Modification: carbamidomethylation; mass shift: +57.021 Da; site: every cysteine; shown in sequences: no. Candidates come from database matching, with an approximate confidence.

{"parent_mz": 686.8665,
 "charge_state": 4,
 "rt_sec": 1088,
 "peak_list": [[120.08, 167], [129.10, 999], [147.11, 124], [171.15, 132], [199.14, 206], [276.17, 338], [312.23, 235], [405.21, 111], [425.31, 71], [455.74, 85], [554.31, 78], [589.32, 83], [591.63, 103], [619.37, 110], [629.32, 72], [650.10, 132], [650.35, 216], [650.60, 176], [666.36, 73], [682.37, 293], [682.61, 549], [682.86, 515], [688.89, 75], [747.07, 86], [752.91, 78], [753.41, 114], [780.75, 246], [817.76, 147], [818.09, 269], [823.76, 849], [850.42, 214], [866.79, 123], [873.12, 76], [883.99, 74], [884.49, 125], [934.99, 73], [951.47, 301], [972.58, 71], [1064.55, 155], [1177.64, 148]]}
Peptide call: FKETIEKCDNLEHKLNDLLKEK [90%]
Modifications: only the fixed ones
Calculated monoisotopic mass: 2743.4215 Da
Precursor mass error: +5.6 ppm
Intensity explained: 67%
Bonds covered: 11 of 21
Fragment matches: immonium F = 120.08; y1-H2O+ = 129.10; y1+ = 147.11; b2+ = 276.17; b3+ = 405.21; b14+++ = 591.63; y10++ = 619.37; b15+++ = 629.32; y21++++ = 650.10; y21++++ iso1 = 650.35; y21++++ iso2 = 650.60; y16+++ = 666.36; prec-H2O++++ = 682.37; prec-NH3++++ = 682.61; prec-NH3++++ iso1 = 682.86; y18+++ = 747.07; y19+++ = 780.75; b20+++ = 823.76; b21+++ = 866.79; y15++ = 934.99; y8+ = 972.58

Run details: The sample was sourced from Homo sapiens. Recorded for this sample: clinical group: histologically normal; time: fetal; material: ovary; extract: basic reversed-phase peptide fractionation; method: basic reversed-phase fractionation, LTQ Orbitrap Velos; fraction: 22. Digest: trypsin. Fragmentation technique: HCD.